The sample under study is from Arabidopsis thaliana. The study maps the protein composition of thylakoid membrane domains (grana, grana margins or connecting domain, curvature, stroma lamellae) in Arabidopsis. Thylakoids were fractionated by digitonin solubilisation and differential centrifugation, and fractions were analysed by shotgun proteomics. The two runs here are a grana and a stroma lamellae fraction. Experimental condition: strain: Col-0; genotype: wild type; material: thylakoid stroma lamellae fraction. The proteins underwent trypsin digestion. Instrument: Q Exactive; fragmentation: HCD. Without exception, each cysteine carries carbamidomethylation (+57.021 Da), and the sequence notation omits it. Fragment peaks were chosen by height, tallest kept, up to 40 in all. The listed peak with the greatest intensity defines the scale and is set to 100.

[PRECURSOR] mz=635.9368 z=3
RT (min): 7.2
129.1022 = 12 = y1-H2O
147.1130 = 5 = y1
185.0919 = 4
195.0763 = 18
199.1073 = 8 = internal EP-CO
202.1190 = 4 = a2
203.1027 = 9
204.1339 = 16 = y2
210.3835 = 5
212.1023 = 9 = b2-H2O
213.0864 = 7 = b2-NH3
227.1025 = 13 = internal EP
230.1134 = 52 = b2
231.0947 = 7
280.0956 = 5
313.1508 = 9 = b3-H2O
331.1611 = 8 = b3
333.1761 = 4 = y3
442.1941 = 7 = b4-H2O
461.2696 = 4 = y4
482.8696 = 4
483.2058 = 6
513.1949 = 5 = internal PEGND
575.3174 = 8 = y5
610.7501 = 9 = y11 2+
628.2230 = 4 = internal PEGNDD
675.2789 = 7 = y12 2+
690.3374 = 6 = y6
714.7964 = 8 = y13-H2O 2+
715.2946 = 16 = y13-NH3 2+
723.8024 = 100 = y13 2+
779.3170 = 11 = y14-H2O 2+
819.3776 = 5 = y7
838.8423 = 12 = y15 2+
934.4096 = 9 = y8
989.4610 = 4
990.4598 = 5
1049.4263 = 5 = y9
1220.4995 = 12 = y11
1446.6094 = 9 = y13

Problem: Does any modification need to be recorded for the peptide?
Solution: No, none.

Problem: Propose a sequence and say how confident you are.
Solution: TQTEPEGNDDEDNKEGK
Match confidence: 99%

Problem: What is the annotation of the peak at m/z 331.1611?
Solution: The peak at m/z 331.1611 is assigned to b3, which represents the first 3 residues (TQT), charge 1+.

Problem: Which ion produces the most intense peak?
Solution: m/z 723.8024 is labelled y13 2+, which refers to the last 13 residues (PEGNDDEDNKEGK), charge 2+.

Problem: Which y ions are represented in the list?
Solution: y1, y2, y3, y4, y5, y6, y7, y8, y9, y11, y12, y13 and y15.